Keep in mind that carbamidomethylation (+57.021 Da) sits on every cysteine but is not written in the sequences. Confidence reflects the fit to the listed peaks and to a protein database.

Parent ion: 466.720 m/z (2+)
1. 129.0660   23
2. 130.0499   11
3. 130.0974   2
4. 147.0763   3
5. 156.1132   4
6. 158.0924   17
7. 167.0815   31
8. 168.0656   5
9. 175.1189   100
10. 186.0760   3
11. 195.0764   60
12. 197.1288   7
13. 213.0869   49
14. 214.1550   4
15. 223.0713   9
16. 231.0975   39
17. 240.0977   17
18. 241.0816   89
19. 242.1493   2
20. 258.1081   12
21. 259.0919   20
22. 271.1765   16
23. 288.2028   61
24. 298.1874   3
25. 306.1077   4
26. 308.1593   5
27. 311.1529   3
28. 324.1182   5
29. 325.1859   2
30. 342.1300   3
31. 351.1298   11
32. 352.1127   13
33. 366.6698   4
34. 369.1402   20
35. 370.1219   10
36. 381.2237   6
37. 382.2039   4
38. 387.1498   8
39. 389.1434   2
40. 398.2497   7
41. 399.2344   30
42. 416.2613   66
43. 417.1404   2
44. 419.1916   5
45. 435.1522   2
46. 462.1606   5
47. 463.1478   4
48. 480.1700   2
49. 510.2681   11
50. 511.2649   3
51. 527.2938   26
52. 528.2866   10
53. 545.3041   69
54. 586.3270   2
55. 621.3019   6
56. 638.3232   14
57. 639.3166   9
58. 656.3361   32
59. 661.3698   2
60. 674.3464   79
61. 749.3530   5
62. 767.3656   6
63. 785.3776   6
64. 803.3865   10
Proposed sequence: EEEEQIR
Confidence: very high
Modified residues: none; Chemical formula: C37H61N11O17; Theoretical neutral mass: 931.4247 Da; Share of listed intensity explained: 67%; Bond coverage: 6 of 6; Neutral mass: 931.425 Da
Fragment matches: 158.0924: y1-NH3, 175.1189: y1, 214.1550: QI-CO internal, 231.0975: a2, 240.0977: EQ-H2O internal, 241.0816: b2-H2O, 242.1493: QI internal, 258.1081: EQ internal, 259.0919: b2, 271.1765: y2-NH3, 288.2028: y2, 369.1402: EEQ-H2O internal, 370.1219: b3-H2O, 387.1498: EEQ internal, 398.2497: y3-H2O, 399.2344: y3-NH3, 416.2613: y3, 527.2938: y4-H2O, 545.3041: y4, 656.3361: y5-H2O, 674.3464: y5, 785.3776: y6-H2O, 803.3865: y6

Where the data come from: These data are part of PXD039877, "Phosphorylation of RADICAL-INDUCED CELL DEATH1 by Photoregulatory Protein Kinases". Origin (species): Arabidopsis thaliana. Enzymatic digestion was performed using trypsin. Run on Q Exactive HF, fragmented with HCD.